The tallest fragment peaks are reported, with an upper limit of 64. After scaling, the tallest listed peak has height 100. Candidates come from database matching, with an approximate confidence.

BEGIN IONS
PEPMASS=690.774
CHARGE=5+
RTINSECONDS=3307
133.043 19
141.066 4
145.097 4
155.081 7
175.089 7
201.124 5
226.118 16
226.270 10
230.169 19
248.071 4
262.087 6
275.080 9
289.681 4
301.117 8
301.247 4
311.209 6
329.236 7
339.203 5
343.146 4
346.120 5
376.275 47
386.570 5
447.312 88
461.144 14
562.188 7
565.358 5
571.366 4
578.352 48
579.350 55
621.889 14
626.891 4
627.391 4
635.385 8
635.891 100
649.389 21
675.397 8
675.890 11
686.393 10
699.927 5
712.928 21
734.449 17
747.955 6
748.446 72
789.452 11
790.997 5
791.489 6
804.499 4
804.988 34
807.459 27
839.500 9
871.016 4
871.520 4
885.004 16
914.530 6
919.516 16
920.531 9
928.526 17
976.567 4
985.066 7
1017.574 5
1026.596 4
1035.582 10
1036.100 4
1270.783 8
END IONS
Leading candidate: (tmt)-VLEDNK(tmt)LPGAIC(cam)SLTC(cam)GGADIGTAMAK(tmt) (prob. 99%)
Chemical formula: C139[13C]12H256N35[15N]3O46S3; Theoretical neutral mass: 3448.8337 Da; Matched intensity: 77%; Bonds covered: 16 of 26; Precursor neutral mass: 3448.834 Da; Residues the ladder does not order: L2-E3, N5-K6, P8-G9, T15-I21, G22-T23
Ions assigned: 133.043: Imm-C(cam); 155.081: internal PG; 201.124: internal SL; 226.118: internal PGA; 230.169: tag ion; 248.071: internal C(cam)S; 262.087: internal TC(cam); 275.080: internal C(cam)GG; 289.681: y3 2+; 301.247: a1; 329.236: b1; 339.203: internal LPGA; 346.120: internal C(cam)GGA; 376.275: y1; 447.312: y2; 571.366: b3; 578.352: y3; 579.350: b6 2+; 626.891: b7-H2O 2+; 627.391: b7-H2O 2+ 13C; 635.891: b7 2+; 649.389: y4; 686.393: b4; 712.928: b9 2+; 748.446: b10 2+; 789.452: y6-H2O; 804.988: b11 2+; 807.459: y6; 885.004: b12 2+; 919.516: b13-H2O 2+; 928.526: b13 2+; 985.066: b14 2+; 1270.783: b7

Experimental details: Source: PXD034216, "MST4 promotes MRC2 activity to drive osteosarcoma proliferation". Taxonomy: Homo sapiens. The digest was prepared with trypsin. Peptides were fragmented with HCD and the spectra were recorded on Orbitrap Fusion.